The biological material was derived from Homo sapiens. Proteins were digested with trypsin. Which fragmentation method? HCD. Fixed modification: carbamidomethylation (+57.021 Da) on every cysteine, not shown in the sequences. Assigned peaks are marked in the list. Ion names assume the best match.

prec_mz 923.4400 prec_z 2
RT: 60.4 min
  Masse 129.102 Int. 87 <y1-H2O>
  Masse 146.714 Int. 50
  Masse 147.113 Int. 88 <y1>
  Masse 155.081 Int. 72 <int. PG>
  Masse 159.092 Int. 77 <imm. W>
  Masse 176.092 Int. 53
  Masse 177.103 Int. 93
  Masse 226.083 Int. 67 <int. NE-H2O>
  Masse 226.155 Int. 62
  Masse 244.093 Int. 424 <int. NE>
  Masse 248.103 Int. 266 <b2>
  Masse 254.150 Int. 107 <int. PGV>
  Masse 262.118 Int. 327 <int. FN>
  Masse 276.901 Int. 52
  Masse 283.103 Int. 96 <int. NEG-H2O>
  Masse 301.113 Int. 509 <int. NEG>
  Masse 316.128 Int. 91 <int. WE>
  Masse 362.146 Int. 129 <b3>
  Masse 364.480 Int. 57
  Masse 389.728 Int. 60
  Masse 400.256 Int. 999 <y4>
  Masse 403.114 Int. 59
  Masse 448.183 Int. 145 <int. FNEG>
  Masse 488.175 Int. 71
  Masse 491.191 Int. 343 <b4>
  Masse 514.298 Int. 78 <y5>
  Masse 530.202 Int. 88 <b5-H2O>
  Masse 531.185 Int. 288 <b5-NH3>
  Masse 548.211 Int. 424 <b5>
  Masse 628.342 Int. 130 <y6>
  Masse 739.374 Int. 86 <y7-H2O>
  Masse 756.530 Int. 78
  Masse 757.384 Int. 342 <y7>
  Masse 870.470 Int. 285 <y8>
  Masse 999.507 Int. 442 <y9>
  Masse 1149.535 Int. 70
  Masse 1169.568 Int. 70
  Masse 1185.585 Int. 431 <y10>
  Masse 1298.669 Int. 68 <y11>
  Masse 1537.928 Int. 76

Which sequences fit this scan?
(+43.01)-GFNEGLWEIENNPGVK
Probability correct: 99%

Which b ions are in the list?
b2, b3, b4 and b5.

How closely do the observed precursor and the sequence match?
Theory gives m/z 923.4419; the error is then -2.1 ppm.

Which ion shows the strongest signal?
m/z 400.256 is due to y4, that is, the last 4 residues (PGVK), charge 1+.